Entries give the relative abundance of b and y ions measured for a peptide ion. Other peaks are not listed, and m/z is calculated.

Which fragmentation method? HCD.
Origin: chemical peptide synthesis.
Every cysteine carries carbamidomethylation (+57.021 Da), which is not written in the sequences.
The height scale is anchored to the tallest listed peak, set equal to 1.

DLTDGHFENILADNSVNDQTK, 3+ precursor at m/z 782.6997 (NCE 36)
147.113, 0.120 [y1]
229.118, 0.180 [b2]
248.160, 0.140 [y2]
330.166, 0.040 [b3]
376.219, 0.140 [y3]
458.196, 0.020 [b8^2]
491.246, 0.190 [y4]
502.214, 0.020 [b5]
515.217, 0.040 [b9^2]
571.759, 0.040 [b10^2]
605.289, 0.440 [y5]
639.273, 0.290 [b6]
704.357, 0.230 [y6]
721.333, 0.020 [b13^2]
786.342, 0.220 [b7]
791.389, 0.190 [y7]
871.405, 0.030 [b16^2]
905.432, 0.170 [y8]
915.384, 0.310 [b8]
1020.459, 0.180 [y9]
1029.427, 1.000 [b9]
1091.496, 0.300 [y10]
1142.511, 0.460 [b10]
1204.580, 0.060 [y11]
1255.595, 0.040 [b11]

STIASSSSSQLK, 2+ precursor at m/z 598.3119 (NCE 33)
147.113, 0.050 [y1]
189.087, 0.300 [b2]
260.197, 0.070 [y2]
302.171, 0.180 [b3]
373.208, 0.090 [b4]
388.255, 0.060 [y3]
475.287, 0.110 [y4]
562.320, 0.130 [y5]
649.352, 0.210 [y6]
736.384, 0.360 [y7]
823.416, 0.910 [y8]
894.453, 1.000 [y9]
1007.537, 0.200 [y10]

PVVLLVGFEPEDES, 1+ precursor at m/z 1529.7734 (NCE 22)
409.281, 0.050 [b4]
522.365, 0.160 [b5]
576.215, 0.100 [y5]
621.433, 0.280 [b6]
678.455, 0.110 [b7]
825.523, 0.170 [b8]
909.347, 0.130 [y8]
954.566, 1.000 [b9]
1008.416, 0.130 [y9]
1121.500, 0.060 [y10]
1180.661, 0.050 [b11]
1234.584, 0.060 [y11]
1295.688, 0.060 [b12]
1424.731, 0.150 [b13]

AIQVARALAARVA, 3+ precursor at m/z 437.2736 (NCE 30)
185.128, 0.070 [b2]
189.123, 0.010 [y2]
313.187, 0.030 [b3]
414.264, 0.010 [y8^2]
416.262, 0.020 [y4]
449.783, 0.120 [y9^2]
487.299, 0.070 [y5]
499.317, 0.290 [y10^2]
563.346, 1.000 [y11^2]
600.383, 0.020 [y6]
619.888, 0.030 [y12^2]
671.420, 0.030 [y7]
710.431, 0.010 [b7]

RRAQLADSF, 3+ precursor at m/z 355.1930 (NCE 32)
166.086, 0.330 [y1]
253.118, 0.020 [y2]
256.656, 0.090 [b4^2]
313.198, 0.080 [b5^2]
348.717, 0.150 [b6^2]
384.247, 0.030 [b3]
406.230, 1.000 [b7^2]
449.746, 0.090 [b8^2]
696.426, 0.020 [b6]

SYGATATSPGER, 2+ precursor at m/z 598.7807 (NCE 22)
175.119, 0.040 [y1]
251.103, 0.530 [b2]
308.124, 0.460 [b3]
379.161, 0.520 [b4]
409.704, 0.050 [y8^2]
445.222, 0.020 [y9^2]
458.236, 0.430 [y4]
473.733, 0.180 [y10^2]
480.209, 0.270 [b5]
545.268, 0.540 [y5]
551.246, 0.240 [b6]
555.265, 0.070 [y11^2]
646.315, 0.960 [y6]
652.294, 0.130 [b7]
717.353, 0.800 [y7]
739.326, 0.090 [b8]
818.400, 1.000 [y8]
889.437, 0.150 [y9]
946.459, 0.830 [y10]